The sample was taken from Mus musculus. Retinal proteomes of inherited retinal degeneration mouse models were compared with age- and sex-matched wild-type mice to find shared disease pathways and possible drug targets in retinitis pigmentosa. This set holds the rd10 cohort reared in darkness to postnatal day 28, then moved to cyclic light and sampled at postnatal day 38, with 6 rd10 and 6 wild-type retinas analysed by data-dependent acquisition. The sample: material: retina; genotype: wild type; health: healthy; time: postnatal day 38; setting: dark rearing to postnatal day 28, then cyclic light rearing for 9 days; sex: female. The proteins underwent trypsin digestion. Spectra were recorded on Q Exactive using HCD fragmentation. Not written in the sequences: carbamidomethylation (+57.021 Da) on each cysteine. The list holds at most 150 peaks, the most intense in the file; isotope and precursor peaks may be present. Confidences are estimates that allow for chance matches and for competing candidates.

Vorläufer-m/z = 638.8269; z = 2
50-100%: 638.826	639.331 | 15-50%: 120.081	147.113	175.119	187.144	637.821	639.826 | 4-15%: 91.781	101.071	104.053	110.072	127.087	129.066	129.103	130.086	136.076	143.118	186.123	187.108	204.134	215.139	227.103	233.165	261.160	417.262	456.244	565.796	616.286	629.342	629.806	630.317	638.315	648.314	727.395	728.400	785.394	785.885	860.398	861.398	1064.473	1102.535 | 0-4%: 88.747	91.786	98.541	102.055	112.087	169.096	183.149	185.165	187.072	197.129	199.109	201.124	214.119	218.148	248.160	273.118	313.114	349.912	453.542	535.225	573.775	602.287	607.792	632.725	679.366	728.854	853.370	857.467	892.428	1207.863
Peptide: LFRPDLNMDR [98%]
PTMs: none
Molecular formula: C55H89N17O16S
Calculated mass: 1275.6394 Da
Error: -0.1 ppm
Explained intensity: 52%
Cleavages seen: 5 of 9
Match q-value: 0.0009
Protein match: Branched-chain-amino-acid aminotransferase, cytosolic (Bcat1, P24288)
Species: Mus musculus
Precursor neutral mass: 1275.639 Da
Stretches of unproven order: L1-F2, P4-D5, N7-D9
What each peak is: 638.83 [prec^2+], 639.33 [prec^2+ 13C], 639.83 [prec^2+ 13C2], 175.12 [y1], 120.08 [imm(F)], 233.17 [a2], 648.31 [y5], 1102.54 [b9], 860.40 [y7], 417.26 [b3], 861.40 [y7 13C], 630.32 [prec-NH3^2+], 629.34 [b5], 261.16 [b2], 104.05 [imm(M)], 535.23 [y4], 112.09 [imm(R-NH3)], 573.78 [y9-NH3^2+], 273.12 [y2-NH3]